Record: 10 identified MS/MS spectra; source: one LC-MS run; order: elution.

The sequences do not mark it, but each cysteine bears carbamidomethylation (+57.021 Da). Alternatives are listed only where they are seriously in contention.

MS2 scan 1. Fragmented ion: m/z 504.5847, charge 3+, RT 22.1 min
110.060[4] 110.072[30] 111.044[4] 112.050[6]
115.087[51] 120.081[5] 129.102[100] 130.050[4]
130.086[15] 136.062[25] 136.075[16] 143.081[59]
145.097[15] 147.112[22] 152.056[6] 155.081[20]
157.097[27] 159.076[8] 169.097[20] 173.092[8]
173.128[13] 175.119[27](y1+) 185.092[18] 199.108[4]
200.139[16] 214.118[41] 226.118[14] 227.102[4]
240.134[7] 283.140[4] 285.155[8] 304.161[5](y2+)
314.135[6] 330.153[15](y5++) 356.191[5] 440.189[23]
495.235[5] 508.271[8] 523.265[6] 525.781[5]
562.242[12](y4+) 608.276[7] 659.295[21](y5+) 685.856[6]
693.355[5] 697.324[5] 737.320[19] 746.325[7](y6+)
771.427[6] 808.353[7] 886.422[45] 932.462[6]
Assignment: KPKPSPMSPEEER
Confidence in the match: strong, 90%
Competing matches: none
Protein match: transketolase (PANT1444_LOCUS1571, A0A7S0E1X1)
Position in protein: 76-88
Precursor neutral mass: 1510.732 Da
Another precursor seems to contribute: AAAAAAAKPEDEQIR, charge 3, m/z 504.60; its peaks: b2+ 143.081, b3+ 214.118, b4+ 285.155, b5+ 356.191, y7+ 886.422

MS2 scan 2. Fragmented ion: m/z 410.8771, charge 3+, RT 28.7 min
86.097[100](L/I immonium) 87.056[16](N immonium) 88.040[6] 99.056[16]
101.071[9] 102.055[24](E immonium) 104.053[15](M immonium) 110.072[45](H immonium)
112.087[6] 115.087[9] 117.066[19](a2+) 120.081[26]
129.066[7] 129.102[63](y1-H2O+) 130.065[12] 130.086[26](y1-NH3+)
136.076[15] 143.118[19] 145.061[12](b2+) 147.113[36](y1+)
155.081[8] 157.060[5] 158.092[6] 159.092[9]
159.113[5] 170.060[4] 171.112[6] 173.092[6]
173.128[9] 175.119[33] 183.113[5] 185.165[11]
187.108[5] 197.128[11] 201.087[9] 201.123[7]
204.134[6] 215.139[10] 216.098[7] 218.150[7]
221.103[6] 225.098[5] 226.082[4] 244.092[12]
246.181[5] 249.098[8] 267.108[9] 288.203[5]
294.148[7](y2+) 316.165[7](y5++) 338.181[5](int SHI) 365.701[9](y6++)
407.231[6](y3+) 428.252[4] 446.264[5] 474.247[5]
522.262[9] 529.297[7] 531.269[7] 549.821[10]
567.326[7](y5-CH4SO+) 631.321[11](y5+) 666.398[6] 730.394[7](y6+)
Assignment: GSNELVSHIM(+15.99)K
Confidence in the match: very strong, 99%
Competing matches: none
Protein match: glutamate-5-semialdehyde dehydrogenase (PANT1444_LOCUS20905, A0A7S0I574)
Position in protein: 211-221
Precursor neutral mass: 1229.609 Da

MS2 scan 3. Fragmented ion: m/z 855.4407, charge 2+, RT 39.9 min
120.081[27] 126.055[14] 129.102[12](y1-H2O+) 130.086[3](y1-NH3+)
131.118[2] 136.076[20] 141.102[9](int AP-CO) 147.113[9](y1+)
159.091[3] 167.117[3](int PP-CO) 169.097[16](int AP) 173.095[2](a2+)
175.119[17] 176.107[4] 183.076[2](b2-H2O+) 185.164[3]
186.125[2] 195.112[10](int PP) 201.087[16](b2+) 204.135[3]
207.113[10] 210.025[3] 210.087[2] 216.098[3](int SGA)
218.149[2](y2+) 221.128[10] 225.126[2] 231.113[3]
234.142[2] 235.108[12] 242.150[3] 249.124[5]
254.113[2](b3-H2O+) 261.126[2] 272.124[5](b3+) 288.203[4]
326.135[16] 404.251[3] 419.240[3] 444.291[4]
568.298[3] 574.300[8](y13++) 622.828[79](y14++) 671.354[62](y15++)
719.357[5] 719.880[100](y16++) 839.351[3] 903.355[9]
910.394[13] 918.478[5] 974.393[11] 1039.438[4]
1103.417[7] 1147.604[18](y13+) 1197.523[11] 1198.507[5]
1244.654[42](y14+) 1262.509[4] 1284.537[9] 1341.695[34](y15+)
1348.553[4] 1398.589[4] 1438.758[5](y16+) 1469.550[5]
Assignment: AEAPPPPASALSSATSGAK
Confidence in the match: strong, 90%
Competing matches: none
Protein match: Dolichyl-diphosphooligosaccharide--protein glycotransferase (PANT1444_LOCUS18595, A0A7S0HZT1)
Position in protein: 144-162
Precursor neutral mass: 1708.867 Da

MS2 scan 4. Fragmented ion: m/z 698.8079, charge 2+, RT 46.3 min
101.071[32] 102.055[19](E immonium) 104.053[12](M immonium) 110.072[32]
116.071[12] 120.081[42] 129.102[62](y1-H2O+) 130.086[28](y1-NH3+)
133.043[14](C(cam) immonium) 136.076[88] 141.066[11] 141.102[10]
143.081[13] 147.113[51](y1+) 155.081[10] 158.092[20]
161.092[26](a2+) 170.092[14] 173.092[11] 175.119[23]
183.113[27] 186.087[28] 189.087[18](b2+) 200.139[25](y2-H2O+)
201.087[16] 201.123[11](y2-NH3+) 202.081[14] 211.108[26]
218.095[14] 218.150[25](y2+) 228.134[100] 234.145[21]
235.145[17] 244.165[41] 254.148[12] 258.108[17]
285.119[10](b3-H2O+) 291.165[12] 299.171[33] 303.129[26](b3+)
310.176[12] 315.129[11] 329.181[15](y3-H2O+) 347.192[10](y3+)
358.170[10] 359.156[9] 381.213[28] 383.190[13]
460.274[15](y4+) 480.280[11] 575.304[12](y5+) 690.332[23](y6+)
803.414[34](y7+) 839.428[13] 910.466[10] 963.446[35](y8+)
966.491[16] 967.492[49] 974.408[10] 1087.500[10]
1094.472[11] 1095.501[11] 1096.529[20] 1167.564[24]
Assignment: TSNMCLDDLEAK
Confidence in the match: very strong, 99%
Competing matches: none
Protein match: NAD-dependent epimerase/dehydratase domain-containing protein (PANT1444_LOCUS6336, A0A7S0ECJ3)
Position in protein: 121-132
Precursor neutral mass: 1395.601 Da

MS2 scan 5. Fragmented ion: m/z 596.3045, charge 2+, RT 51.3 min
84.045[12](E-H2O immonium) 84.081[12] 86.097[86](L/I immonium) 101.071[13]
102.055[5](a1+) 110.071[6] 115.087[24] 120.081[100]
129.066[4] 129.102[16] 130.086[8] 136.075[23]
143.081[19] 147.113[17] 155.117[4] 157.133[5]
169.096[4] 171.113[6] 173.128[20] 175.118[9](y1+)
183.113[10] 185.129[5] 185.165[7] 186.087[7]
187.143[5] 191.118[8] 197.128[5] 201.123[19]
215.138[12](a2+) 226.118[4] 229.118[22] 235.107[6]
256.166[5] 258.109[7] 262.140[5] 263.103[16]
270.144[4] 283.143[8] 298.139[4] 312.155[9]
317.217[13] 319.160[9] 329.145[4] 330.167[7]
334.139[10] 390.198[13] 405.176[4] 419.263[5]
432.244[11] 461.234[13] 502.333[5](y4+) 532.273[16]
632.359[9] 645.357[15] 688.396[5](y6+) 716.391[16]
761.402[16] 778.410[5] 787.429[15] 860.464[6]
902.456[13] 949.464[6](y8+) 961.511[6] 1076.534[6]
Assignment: EITCADLTLR
Confidence in the match: strong, 90%
Competing matches: none
Protein match: Uncharacterized protein (PANT1444_LOCUS3997, A0A7S0E6N5)
Position in protein: 245-254
Precursor neutral mass: 1190.594 Da

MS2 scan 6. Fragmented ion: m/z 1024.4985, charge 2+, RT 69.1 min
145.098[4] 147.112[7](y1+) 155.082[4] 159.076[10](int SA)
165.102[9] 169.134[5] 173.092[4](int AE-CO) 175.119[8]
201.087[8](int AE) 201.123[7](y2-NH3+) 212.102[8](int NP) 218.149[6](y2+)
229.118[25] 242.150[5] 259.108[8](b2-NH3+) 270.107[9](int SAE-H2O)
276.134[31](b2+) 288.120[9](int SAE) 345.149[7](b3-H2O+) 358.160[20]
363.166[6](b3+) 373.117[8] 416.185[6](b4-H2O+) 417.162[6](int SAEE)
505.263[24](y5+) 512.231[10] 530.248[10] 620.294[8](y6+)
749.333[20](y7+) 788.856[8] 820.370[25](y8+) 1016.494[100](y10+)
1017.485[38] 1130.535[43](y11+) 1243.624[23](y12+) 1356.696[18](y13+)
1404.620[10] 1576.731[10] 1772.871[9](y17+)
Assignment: FQSAEELLNPVAEDGTEAK
Confidence in the match: very strong, 99%
Competing matches: none
Protein match: PSP proline-rich domain-containing protein (PANT1444_LOCUS15632, A0A7S0F4P0)
Position in protein: 127-145
Precursor neutral mass: 2046.982 Da

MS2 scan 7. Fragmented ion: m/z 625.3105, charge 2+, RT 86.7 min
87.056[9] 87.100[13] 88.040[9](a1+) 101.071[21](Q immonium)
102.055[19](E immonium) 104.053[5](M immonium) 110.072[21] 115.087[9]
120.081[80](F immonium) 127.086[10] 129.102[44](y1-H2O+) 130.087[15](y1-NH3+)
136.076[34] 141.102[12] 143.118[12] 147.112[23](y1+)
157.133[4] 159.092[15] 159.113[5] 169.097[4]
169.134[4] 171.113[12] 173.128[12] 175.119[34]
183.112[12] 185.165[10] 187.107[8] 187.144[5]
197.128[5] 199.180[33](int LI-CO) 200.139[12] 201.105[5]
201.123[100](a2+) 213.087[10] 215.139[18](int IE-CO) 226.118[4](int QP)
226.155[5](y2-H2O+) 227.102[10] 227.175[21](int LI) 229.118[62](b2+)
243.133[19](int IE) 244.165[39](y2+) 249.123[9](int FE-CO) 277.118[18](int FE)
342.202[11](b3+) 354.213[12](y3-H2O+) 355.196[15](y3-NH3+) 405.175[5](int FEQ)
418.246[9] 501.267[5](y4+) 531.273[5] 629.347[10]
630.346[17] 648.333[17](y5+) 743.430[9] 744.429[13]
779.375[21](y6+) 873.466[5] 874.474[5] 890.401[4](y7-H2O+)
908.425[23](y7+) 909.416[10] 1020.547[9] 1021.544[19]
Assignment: DLIEMFEQPK
Confidence in the match: very strong, 99%
Competing matches: none
Protein match: Myosin motor domain-containing protein (PANT1444_LOCUS8416, A0A7S0HLT6)
Position in protein: 432-441
Precursor neutral mass: 1248.606 Da

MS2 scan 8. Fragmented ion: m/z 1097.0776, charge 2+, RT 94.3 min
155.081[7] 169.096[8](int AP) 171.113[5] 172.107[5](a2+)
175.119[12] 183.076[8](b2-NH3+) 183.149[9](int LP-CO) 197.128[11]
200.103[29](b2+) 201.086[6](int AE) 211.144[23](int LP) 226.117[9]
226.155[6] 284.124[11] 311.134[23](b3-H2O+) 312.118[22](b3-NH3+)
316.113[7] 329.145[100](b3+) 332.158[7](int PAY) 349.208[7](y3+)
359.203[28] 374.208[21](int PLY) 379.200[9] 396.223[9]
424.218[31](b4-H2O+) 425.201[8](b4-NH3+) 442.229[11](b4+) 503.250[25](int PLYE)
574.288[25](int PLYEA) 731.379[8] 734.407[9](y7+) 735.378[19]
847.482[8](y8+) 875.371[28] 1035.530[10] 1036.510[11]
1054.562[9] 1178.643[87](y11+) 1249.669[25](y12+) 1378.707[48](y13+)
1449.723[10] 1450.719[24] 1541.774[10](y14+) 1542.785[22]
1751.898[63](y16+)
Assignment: QAELPLYEAPAYLSAQVTTK
Confidence in the match: very strong, 99%
Competing matches: none
Protein match: Uncharacterized protein (PANT1444_LOCUS8816, A0A7S0EHE9)
Position in protein: 99-118
Precursor neutral mass: 2192.141 Da

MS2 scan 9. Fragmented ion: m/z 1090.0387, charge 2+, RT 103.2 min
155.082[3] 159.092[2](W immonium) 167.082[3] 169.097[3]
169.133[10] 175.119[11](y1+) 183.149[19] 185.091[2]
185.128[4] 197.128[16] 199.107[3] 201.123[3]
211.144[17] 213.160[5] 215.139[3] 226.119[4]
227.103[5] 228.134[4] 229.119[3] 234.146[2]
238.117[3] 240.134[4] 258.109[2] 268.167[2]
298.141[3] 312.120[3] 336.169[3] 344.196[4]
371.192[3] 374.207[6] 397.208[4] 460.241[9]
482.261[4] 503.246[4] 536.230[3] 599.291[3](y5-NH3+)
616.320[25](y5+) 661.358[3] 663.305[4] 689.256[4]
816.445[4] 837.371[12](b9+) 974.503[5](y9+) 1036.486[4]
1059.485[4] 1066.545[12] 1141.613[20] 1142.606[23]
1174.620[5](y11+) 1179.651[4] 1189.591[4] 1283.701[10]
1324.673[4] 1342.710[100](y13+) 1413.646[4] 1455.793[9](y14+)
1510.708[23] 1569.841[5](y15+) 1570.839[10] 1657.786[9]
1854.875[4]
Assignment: SSGSSGFNIPASLASSIPSWAR
Confidence in the match: strong, 90%
Competing matches: none
Protein match: Protein kinase domain-containing protein (PANT1444_LOCUS18765, A0A7S0I089)
Position in protein: 109-130
Precursor neutral mass: 2178.063 Da

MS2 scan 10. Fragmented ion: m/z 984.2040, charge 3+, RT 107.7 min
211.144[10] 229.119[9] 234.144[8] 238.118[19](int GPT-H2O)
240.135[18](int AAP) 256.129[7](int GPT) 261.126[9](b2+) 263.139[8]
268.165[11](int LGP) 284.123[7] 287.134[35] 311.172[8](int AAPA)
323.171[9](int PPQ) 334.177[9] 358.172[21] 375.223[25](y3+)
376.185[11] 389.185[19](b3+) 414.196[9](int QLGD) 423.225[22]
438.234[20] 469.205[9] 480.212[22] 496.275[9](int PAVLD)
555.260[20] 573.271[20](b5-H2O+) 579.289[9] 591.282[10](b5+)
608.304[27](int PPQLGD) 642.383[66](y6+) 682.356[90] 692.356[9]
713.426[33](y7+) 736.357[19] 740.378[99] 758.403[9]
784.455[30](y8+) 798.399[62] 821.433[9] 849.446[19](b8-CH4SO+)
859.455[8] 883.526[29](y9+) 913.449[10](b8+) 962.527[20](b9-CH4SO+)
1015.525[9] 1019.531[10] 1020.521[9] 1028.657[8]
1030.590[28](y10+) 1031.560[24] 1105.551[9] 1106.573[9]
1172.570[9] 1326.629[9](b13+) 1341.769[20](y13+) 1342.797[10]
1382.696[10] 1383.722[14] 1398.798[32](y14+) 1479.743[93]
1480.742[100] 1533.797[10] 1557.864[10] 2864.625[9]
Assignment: M(+15.99)LQTTPPQLGDAGLLGPTLFVAAPAVLDK
Confidence in the match: strong, 90%
Competing matches: none
Protein match: AMP-dependent synthetase/ligase domain-containing protein (PANT1444_LOCUS4087, A0A7S0E8W3)
Position in protein: 330-358
Precursor neutral mass: 2949.590 Da

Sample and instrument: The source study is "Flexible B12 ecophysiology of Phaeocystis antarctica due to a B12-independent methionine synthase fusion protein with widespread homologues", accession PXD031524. The sample comes from Phaeocystis antarctica. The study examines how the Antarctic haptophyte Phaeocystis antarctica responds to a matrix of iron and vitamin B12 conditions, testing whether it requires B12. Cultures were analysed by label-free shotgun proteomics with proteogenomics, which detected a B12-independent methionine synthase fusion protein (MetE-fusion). Digestion: trypsin. Spectra from Q Exactive.